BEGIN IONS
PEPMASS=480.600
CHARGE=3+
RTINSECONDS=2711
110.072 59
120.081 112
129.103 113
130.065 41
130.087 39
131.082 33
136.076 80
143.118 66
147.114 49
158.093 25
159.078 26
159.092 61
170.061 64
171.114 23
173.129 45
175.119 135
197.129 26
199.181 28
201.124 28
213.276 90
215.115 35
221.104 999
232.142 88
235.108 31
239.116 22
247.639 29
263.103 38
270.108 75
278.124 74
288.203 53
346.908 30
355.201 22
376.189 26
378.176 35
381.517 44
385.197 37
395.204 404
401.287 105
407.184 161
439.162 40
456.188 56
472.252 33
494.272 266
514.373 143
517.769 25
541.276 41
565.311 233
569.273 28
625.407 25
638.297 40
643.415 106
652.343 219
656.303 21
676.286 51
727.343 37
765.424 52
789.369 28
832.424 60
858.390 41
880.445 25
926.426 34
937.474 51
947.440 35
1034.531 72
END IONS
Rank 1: RDPAEEVEILLR (90%)
Mods: none
Elemental formula: C62H106N18O21
Share of listed intensity explained: 13%
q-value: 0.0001
Protein: Ribosomal protein S6 kinase (rps6ka3b, A0A8M3AP68)
Position in protein: 457-468
Protein's organism: Danio rerio
Precursor neutral mass: 1438.778 Da
Order taken from the database: R1-E5, E6-V7
Peak labels: y1 at 175.119, y2 at 288.203, y3 at 401.287, y4 at 514.373, y5 at 643.415, b5 at 569.273, b8 at 926.426, y1-NH3 at 158.093, y5-H2O at 625.407, a5 at 541.276

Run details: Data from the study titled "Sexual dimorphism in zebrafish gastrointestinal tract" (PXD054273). The material is from Danio rerio. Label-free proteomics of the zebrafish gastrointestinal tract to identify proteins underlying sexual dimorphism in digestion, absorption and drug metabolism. Protease used: trypsin. Spectra from Q Exactive HF, fragmentation method HCD.